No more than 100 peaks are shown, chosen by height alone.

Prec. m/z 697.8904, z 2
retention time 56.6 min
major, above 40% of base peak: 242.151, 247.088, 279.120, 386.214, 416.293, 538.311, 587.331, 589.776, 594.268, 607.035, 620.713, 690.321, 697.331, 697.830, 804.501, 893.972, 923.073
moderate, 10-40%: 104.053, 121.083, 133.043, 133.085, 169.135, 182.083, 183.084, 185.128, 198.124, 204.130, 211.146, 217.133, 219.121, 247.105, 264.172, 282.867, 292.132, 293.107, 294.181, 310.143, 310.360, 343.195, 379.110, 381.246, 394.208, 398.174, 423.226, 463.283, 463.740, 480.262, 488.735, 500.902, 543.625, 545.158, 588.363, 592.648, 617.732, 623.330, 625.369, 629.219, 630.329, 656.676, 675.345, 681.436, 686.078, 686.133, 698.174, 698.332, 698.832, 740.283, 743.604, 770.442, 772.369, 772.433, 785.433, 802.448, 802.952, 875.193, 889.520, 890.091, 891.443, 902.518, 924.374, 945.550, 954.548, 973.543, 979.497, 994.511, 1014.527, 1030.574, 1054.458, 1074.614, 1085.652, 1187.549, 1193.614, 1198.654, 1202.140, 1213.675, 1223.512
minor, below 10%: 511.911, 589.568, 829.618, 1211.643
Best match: LAPVPFFSLLQY [moderate]
Precursor neutral mass: 1393.766 Da
Assigned peaks: y(1) = 182.08, b(2) = 185.13, b(3)-H2O = 264.17, y(2)-NH3 = 293.11, y(2) = 310.14, b(4) = 381.25, y(3) = 423.23, y(5) = 623.33, b(6) = 625.37, b(7) = 772.43, b(9)-H2O = 954.55, y(8) = 1014.53, b(10) = 1085.65, y(10)-NH3 = 1193.61, b(11) = 1213.68

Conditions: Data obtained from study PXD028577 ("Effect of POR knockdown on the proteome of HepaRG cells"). This sample is of Homo sapiens origin. Sample details: strain: HepaRG; material: differentiated HepaRG cells. The digest was prepared with trypsin. Analysis was carried out on 6550 iFunnel Q-TOF LC/MS.